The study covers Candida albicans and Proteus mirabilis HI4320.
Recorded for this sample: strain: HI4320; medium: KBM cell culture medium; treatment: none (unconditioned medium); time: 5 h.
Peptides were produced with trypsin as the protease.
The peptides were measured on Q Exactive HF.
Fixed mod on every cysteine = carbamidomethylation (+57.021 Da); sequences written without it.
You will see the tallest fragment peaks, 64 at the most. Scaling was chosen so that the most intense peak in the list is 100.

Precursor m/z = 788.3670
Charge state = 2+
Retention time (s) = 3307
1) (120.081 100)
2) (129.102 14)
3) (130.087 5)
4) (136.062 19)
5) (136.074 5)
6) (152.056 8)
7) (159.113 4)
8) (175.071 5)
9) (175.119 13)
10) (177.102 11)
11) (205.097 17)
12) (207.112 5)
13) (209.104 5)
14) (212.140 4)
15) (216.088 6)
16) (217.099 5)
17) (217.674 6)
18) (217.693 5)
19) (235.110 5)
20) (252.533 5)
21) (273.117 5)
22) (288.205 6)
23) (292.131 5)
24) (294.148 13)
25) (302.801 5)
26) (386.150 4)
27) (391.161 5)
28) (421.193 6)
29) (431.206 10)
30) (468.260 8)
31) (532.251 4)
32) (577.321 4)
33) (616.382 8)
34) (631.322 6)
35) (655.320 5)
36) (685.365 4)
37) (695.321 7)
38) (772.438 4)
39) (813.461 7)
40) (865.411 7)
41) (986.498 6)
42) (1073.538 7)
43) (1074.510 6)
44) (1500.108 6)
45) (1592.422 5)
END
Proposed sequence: FGFSSGQGLYTHM(+15.99)K
Match confidence: 90%
Alternatives: none close
Calculated mass: 1574.7188 Da
Precursor mass error: +0.4 ppm
Cleavages seen: 6 of 13
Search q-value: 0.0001
Protein match: Aspartate--ammonia ligase (asnA, B4F0D5)
Residues: 84-97
Precursor neutral mass: 1574.719 Da
Ion assignments: y2 at 294.148, y3 at 431.206, y4 at 532.251, y5 at 695.321, y7 at 865.411, b2 at 205.097, y1-H2O at 129.102, y1-NH3 at 130.087, y5-CH4SO at 631.322, y9-CH4SO at 986.498, y10-CH4SO at 1073.538, b4-H2O at 421.193, a2 at 177.102, int. SS at 175.071, int. SGQ at 273.117, int. GFS at 292.131, int. THM(+15.99) at 386.150, immonium F at 120.081, immonium Y at 136.074